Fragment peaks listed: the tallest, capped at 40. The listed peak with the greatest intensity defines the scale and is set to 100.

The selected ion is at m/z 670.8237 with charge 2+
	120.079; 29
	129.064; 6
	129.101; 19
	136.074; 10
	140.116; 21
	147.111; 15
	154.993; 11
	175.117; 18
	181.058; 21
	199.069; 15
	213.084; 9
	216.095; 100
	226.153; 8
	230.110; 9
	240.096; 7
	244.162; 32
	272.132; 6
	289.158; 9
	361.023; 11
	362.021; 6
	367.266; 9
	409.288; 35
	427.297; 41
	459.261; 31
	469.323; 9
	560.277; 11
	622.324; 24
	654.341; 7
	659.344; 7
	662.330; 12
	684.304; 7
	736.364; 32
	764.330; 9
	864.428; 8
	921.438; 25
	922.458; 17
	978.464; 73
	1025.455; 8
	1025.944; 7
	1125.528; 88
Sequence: SQFGGQNYGLNR (confidence 0.99)
Theoretical neutral mass: 1339.6269 Da | Observed mass: 1339.633 Da | Order not shown by the fragments: S1-Q2, G9-L10
Fragment matches: 120.08 Imm-F; 136.07 Imm-Y; 175.12 y1; 199.07 b2-NH3; 216.10 b2; 272.13 y2-NH3; 289.16 y2; 459.26 y4; 622.32 y5; 736.36 y6; 864.43 y7; 921.44 y8; 978.46 y9; 1125.53 y10

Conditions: Sample conditions: organism: Nicotiana benthamiana. Protease used: trypsin. Spectra from Orbitrap Exploris 480, fragmentation method HCD.